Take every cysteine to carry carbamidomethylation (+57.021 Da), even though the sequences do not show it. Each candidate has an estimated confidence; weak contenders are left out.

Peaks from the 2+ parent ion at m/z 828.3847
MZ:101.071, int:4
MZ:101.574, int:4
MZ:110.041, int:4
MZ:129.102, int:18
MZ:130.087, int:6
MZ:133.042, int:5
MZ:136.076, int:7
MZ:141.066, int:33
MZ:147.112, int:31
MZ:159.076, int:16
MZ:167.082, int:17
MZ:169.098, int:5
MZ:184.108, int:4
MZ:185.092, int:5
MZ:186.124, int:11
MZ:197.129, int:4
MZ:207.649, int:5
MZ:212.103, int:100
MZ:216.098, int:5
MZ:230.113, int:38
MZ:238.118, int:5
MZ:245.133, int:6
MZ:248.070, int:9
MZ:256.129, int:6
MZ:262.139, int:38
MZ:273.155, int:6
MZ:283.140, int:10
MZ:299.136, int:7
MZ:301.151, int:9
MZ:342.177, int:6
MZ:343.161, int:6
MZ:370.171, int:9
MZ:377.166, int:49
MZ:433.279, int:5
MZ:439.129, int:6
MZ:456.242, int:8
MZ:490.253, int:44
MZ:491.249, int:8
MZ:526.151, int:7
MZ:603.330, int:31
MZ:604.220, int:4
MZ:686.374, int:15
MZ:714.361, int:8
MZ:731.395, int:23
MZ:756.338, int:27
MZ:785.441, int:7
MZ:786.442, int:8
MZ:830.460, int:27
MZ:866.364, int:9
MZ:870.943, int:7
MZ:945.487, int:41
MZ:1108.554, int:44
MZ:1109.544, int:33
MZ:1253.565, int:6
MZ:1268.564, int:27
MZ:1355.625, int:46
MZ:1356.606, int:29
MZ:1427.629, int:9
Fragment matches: [(147.112, "y1+"), (262.139, "y2+"), (377.166, "y3+"), (490.253, "y4+"), (603.330, "y5+"), (731.395, "y6+"), (830.460, "y7+"), (945.487, "y8+"), (1108.554, "y9+"), (1355.625, "y11+"), (159.076, "b2+"), (230.113, "b3+"), (301.151, "b4+"), (129.102, "y1-H2O+"), (130.087, "y1-NH3+"), (714.361, "y6-NH3+"), (141.066, "b2-H2O+"), (212.103, "b3-H2O+"), (283.140, "b4-H2O+"), (370.171, "b5-H2O+"), (273.155, "a4+"), (248.070, "int. SC"), (343.161, "int. DVQ"), (439.129, "int. CYD"), (456.242, "int. DVQI"), (101.071, "imm Q"), (133.042, "imm C(cam)"), (136.076, "imm Y")]
Candidates:
  GTAASCYDVQIIDDK, 99%
Formula: C69H110N18O27S | Precursor error: +2.4 ppm | Share of listed intensity explained: 69% | Protein's organism: Homo sapiens | Order not shown by the fragments: G1-T2, S5-C6

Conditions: Organism of origin: Homo sapiens. Experimental condition: method: Q Exactive, LC-MS/MS. Tandem mass spectra were obtained by HCD.